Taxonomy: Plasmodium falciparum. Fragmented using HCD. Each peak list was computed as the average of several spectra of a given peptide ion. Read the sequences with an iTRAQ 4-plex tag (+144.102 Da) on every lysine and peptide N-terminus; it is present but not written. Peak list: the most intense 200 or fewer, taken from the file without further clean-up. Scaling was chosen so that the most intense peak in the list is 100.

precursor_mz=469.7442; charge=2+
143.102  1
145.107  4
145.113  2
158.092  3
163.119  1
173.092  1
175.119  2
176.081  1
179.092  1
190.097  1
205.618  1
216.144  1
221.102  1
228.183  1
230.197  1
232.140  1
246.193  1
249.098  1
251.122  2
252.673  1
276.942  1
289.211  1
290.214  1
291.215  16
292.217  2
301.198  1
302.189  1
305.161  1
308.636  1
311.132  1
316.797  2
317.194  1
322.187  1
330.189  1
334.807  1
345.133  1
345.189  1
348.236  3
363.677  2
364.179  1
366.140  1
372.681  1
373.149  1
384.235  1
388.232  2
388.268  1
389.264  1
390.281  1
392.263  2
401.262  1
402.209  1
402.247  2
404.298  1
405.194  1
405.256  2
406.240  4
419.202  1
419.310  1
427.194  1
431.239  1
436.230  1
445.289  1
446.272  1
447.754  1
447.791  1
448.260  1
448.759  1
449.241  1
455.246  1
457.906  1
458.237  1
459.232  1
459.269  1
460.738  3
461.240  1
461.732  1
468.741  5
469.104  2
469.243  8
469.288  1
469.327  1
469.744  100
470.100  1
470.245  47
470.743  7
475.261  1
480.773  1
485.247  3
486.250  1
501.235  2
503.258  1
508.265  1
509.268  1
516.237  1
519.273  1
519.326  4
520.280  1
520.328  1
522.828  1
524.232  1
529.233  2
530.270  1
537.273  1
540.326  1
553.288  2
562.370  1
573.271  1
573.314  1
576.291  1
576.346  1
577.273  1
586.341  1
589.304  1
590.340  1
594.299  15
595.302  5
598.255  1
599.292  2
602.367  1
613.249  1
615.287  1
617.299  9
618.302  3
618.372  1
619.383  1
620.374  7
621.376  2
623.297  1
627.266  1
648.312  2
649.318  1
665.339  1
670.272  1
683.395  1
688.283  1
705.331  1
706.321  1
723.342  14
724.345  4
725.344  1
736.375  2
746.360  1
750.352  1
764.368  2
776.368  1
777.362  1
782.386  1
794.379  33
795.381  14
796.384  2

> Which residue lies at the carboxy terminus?
Arginine (R)

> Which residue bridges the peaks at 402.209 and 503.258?
A gap of 101.049 fits threonine (T), residue mass 101.048.

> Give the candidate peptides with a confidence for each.
AEGTNFR [99%]

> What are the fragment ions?
cleaved tag (145.107), y1-NH3 (158.092), y1 (175.119), b1 (216.144), y2-NH3 (305.161), a2 (317.194), y2 (322.187), b2 (345.189), b3 (402.209), y3-NH3 (419.202), y3 (436.230), prec-H2O(2+) (460.738), prec-H2O(2+)+i (461.240), prec(2+) (469.744), prec(2+)+i (470.245), prec(2+)+2i (470.743), a4 (475.261), b4-H2O (485.247), b4-H2O+i (486.250), b4 (503.258), y4-H2O (519.273), y4 (537.273), y5-H2O (576.291), y5-NH3 (577.273), a5 (589.304), y5 (594.299), y5+i (595.302), b5-H2O (599.292), b5 (617.299), b5+i (618.302), y6-H2O (705.331), y6-NH3 (706.321), y6 (723.342), y6+i (724.345), y6+2i (725.344), a6 (736.375), b6-H2O (746.360), b6 (764.368)